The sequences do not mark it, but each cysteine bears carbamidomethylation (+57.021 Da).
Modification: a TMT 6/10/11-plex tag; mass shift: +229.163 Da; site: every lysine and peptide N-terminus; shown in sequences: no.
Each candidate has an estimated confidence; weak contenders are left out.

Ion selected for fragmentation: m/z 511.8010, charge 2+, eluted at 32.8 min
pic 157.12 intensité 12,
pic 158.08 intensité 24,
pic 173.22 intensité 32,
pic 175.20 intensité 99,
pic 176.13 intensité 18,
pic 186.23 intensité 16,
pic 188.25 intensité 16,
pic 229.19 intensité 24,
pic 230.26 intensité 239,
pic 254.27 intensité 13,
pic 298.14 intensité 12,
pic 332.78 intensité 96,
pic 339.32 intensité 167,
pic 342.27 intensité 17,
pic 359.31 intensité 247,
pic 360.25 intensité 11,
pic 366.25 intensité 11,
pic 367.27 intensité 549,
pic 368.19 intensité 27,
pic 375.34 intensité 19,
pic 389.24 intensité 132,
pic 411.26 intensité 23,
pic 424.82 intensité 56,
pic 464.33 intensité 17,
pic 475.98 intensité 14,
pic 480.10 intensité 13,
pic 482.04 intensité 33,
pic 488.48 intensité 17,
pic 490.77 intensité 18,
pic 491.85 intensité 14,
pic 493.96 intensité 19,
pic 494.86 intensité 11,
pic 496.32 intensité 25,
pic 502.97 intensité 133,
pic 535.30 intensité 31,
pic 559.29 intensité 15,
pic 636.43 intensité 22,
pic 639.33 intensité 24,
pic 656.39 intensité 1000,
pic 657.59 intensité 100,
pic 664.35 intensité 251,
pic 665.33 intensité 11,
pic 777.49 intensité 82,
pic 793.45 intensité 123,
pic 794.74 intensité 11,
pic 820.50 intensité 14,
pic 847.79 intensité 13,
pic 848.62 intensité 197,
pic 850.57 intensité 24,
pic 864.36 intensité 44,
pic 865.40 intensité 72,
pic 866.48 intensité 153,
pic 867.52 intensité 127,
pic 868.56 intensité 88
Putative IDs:
1) HPAELAR: 99%
PTMs: only the fixed ones
Elemental formula: C42[13C]4H76N13[15N]O12
Precursor error: +0.3 ppm
Explained intensity: 72%
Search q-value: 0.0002
Assigned peaks: y_1 (175.20), y_3 (359.31), y_6 (656.39), b_1 (367.27), b_3 (535.30), b_4 (664.35), b_4^2 (332.78), b_5 (777.49), b_5^2 (389.24), b_6 (848.62), b_6^2 (424.82), y_1-NH3 (158.08), y_2-NH3 (229.19), y_6-NH3 (639.33), a_1 (339.32), a_4 (636.43), prec-H2O^2 (502.97), y_3 iso1 (360.25), b_1 iso1 (368.19), y_6 iso1 (657.59), b_4 iso1 (665.33)

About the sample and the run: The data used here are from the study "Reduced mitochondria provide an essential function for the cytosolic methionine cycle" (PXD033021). The material is from Paratrimastix pyriformis. The sample: material: cells; tmt channels: differential centrifugation subcellular fractions (LOPIT). Proteolytic enzyme: trypsin. Instrument = Orbitrap Fusion; fragmentation = CID. Fragment tolerance: 0.5 m/z.